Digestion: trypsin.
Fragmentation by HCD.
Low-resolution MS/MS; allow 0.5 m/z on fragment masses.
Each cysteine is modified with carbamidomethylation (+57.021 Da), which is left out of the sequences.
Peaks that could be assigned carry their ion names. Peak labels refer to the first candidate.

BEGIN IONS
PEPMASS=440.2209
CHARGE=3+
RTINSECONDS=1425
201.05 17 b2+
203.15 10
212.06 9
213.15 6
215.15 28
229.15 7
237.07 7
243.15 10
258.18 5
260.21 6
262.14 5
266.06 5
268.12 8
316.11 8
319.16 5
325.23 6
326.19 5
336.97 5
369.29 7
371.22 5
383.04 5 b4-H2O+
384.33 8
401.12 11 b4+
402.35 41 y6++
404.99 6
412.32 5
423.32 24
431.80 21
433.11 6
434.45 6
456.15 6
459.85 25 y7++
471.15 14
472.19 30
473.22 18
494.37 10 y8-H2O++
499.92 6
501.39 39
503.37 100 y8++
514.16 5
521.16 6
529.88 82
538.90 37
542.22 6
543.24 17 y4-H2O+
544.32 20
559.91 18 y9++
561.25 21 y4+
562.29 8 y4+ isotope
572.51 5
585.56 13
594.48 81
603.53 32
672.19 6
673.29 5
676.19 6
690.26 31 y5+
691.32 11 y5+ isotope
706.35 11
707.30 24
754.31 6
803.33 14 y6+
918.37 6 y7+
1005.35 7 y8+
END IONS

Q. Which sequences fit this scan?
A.
* EAISDLEEREK [99%]